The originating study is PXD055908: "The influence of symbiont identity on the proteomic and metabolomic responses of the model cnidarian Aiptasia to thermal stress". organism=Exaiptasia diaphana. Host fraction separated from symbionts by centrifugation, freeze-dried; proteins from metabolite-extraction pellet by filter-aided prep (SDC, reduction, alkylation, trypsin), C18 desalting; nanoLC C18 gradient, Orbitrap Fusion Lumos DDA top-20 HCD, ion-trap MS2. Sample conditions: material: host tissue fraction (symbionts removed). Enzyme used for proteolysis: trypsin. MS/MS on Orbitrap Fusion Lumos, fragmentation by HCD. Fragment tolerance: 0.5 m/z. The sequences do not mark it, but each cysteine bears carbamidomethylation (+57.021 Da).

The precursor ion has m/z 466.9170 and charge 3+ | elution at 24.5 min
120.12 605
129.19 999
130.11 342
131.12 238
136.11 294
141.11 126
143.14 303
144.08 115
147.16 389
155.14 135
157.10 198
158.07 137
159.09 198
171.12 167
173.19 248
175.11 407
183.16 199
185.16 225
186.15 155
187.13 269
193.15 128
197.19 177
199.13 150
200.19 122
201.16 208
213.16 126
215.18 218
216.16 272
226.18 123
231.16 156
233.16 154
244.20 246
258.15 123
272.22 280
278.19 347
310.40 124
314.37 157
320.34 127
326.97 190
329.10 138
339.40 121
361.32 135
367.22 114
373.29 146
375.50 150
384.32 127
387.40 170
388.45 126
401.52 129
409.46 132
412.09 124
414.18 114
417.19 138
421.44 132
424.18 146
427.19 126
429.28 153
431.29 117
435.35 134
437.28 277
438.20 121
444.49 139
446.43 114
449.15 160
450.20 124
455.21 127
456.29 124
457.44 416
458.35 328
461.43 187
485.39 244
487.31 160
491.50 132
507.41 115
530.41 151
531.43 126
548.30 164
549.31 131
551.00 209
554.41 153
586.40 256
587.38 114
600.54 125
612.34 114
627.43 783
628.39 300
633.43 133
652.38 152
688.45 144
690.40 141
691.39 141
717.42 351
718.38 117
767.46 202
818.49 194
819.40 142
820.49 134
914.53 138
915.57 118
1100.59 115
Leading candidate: KAVSVFDSKFDR (0.99)
Theoretical neutral mass: 1397.7303 Da
Precursor error: -0.8 ppm
Matched intensity: 17%
Cleavages seen: 8 of 11
Organism: Exaiptasia diaphana
Order not shown by the fragments: K1-A2, S8-K9, F10-D11
Annotation: 120.12 imm(F), 175.11 y1, 183.16 b2-NH3, 384.32 y6^2, 437.28 y3, 457.44 y7^2 or a5, 485.39 b5, 507.41 y8^2, 551.00 y9^2, 600.54 y10^2, 652.38 y5, 767.46 y6, 914.53 y7, 1100.59 y9